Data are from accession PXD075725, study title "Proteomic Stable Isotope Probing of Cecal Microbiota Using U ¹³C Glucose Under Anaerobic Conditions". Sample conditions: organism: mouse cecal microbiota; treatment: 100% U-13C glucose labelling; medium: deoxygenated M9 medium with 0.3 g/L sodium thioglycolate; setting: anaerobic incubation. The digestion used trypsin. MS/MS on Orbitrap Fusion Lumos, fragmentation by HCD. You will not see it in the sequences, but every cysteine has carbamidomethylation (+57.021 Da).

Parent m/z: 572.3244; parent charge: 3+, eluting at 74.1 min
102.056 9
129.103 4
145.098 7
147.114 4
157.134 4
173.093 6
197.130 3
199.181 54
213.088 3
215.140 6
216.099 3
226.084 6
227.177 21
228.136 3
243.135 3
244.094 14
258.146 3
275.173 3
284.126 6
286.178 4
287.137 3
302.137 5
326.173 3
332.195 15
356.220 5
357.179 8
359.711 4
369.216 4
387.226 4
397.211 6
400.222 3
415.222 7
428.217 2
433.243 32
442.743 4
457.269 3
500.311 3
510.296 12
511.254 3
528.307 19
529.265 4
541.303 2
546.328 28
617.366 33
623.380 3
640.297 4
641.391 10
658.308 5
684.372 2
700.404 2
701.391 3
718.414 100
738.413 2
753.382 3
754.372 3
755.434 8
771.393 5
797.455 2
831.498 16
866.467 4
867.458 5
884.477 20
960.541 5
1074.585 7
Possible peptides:
1) IIETAINELTAITGQK (50%)
2) LIETAINEITAITGQK (50%)
These differ only by I and L, which have the same mass.
What each peak is, taking the likeliest candidate: 102.056 = imm. E, 129.103 = y1-H2O, 145.098 = internal TA-CO, 147.114 = y1, 173.093 = internal TA, 197.130 = internal LT-H2O, 199.181 = a2, 215.140 = internal LT, 216.099 = internal NE-CO, 226.084 = internal NE-H2O, 227.177 = b2, 228.136 = internal IN, 243.135 = internal IE, 244.094 = internal NE, 258.146 = y2-NH3, 275.173 = y2, 284.126 = internal ETA-H2O, 286.178 = internal TAI, 287.137 = internal TGQ, 302.137 = internal ETA, 332.195 = y3, 356.220 = b3, 357.179 = internal INE, 359.711 = y7(2+), 387.226 = internal TAIT, 400.222 = internal TAIN, 415.222 = internal IETA, 428.217 = internal AINE, 433.243 = y4, 457.269 = b4, 500.311 = a5, 510.296 = b5-H2O, 528.307 = b5, 546.328 = y5, 617.366 = y6, 623.380 = b6-H2O, 641.391 = b6, 700.404 = y7-H2O, 701.391 = y7-NH3, 718.414 = y7, 738.413 = b7-NH3, 755.434 = b7, 831.498 = y8, 866.467 = b8-H2O, 867.458 = b8-NH3, 884.477 = b8, 960.541 = y9, 1074.585 = y10